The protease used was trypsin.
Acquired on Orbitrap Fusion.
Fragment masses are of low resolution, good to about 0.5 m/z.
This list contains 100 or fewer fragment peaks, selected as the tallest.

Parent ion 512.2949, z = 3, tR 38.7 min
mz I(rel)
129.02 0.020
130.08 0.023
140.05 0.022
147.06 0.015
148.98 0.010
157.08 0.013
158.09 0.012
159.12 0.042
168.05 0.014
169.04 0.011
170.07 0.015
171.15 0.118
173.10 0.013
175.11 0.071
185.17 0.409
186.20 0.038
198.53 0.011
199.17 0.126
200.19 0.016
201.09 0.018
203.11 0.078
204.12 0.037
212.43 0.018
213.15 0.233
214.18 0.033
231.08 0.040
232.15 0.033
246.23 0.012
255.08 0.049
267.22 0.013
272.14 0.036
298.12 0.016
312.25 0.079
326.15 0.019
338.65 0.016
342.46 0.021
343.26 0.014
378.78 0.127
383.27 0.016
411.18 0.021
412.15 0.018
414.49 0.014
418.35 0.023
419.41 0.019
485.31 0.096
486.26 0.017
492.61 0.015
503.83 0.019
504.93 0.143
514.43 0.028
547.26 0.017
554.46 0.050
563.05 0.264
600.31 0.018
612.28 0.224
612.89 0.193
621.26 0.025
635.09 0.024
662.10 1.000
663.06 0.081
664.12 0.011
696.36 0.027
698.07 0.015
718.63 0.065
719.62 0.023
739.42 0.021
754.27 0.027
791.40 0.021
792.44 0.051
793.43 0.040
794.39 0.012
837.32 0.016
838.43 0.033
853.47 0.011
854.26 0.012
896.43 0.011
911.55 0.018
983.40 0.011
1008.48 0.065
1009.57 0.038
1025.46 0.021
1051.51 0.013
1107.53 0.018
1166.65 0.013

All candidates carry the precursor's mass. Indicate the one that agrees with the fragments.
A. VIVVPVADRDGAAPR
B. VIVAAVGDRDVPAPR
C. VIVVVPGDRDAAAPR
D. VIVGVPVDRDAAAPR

Option: C; peptide: VIVVVPGDRDAAAPR.

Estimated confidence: 0.99
Assigned peaks: 175.11: y1; 185.17: a2; 213.15: b2; 255.08: y2-NH3; 272.14: y2; 312.25: b3; 378.78: y7²⁺; 411.18: b4; 485.31: y5; 486.26: y5 13C; 563.05: y11²⁺; 612.28: y12²⁺; 662.10: y13²⁺; 718.63: y14²⁺; 739.42: y7-NH3; 1008.48: y10-NH3; 1009.57: y10-NH3 13C; 1025.46: y10